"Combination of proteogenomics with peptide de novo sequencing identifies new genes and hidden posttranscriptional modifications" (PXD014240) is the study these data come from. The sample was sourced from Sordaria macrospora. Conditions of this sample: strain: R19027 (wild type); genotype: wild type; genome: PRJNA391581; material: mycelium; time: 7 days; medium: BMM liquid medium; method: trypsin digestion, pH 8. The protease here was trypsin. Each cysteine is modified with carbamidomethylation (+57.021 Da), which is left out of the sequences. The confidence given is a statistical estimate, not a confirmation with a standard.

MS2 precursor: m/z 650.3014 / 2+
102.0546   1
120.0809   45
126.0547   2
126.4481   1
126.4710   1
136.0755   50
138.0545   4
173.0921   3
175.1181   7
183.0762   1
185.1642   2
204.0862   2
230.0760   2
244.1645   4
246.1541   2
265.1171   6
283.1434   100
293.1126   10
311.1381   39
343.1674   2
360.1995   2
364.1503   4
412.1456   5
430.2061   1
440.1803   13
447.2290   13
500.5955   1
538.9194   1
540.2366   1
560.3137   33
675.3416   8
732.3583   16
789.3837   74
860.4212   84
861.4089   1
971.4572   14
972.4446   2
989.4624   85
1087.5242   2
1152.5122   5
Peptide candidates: {"FYEAGGDLSNAR": "99%"}
Formula: C56H82N16O20 | Calculated monoisotopic mass: 1298.5891 Da | Precursor error: -0.7 ppm | Explained intensity: 95% | Protein match: Pre-mRNA-splicing factor SYF1 (SMACR_03797, A0A8S9A7B1) | Residues: 415-426 | Taxon: Sordaria macrospora | Precursor neutral mass: 1298.588 Da
Peak annotations: 102.05 Imm-E, 120.08 Imm-F, 136.08 Imm-Y, 175.12 y1, 230.08 internal GGD, 246.15 y2, 265.12 internal YE-CO, 283.14 a2, 293.11 internal YE, 311.14 b2, 343.17 y3-NH3, 360.20 y3, 364.15 internal YEA, 430.21 y4-NH3, 440.18 b3, 447.23 y4, 560.31 y5, 675.34 y6, 732.36 y7, 789.38 y8, 860.42 y9, 971.46 y10-H2O, 972.44 y10-NH3, 989.46 y10, 1152.51 y11